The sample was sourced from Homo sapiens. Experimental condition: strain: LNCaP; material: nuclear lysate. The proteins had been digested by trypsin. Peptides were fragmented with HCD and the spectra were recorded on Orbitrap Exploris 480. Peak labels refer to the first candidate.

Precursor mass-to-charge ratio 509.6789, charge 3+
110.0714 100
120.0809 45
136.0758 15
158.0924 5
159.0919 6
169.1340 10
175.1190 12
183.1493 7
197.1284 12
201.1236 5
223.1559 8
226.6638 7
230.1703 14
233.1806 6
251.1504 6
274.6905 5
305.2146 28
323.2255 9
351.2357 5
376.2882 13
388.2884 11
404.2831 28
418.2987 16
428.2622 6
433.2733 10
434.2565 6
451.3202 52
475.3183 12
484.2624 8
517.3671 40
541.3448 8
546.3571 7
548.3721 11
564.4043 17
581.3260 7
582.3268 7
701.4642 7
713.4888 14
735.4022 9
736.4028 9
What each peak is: 451.3202 [y1 +K[TMTpro]]; 564.4043 [y2 +L]; 701.4642 [y3 +H]; 351.2357 [y3(2+)]; 404.2831 [b1 +[TMTpro]-V]; 517.3671 [b2 +L]; 713.4888 [b4 +PV]; 376.2882 [a1]; 169.1340 [internal-PV-28]; 197.1284 [internal-PV]; 223.1559 [internal-LH-28]; 251.1504 [internal-LH]; 110.0714 [immonium H]; 305.2146 [whole tag]
Proposed peptide: [TMTpro]-VLPVLHLK[TMTpro] (confidence 99%)
Mods: a TMTpro tag on the N-terminus and a TMTpro tag on K8
Elemental formula: C61[13C]14H129N13[15N]4O15
Calculated monoisotopic mass: 1526.0205 Da
Bond coverage: 6 of 7
From protein: Nucleolar protein 8 (NOL8, Q76FK4)
Location: 149-156
Protein's organism: Homo sapiens
Residues whose order the peaks leave open: P3-V4